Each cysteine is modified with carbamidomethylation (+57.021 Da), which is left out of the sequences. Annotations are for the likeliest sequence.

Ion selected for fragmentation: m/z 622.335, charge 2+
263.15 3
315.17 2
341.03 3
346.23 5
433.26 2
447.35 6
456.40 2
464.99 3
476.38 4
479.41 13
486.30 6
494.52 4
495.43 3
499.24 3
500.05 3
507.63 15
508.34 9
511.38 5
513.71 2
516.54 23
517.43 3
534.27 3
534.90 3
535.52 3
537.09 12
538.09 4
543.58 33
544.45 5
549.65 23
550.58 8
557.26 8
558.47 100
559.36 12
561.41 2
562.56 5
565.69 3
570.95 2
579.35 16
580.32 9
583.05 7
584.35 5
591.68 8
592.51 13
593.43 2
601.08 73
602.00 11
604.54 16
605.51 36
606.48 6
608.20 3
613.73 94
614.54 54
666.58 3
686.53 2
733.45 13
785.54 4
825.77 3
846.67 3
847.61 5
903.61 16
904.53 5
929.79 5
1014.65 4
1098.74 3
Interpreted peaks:
y4	447.35
y6 +DK(carb)	733.45
y8 +GI	903.61
y9^2+ +Q	516.54
b5	511.38
b10^2+	549.65
y3-NH3	315.17
precursor-H2O^2+	613.73
y8 isotope	904.53
Hits:
1) LVQGIDK(carb)DNAK, 80%
Measured neutral mass: 1242.655 Da

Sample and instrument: organism=Bacillus subtilis subsp. subtilis str. 168. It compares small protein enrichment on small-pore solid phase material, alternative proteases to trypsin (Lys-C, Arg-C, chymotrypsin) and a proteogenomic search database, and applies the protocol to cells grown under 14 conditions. Sample conditions: strain: 168 trp+; material: cells; extract: Lys-C digest; method: LTQ Orbitrap Elite, CID. Enzyme: trypsin. Method used for fragmentation: CID. Low-resolution MS/MS; allow 0.5 m/z on fragment masses.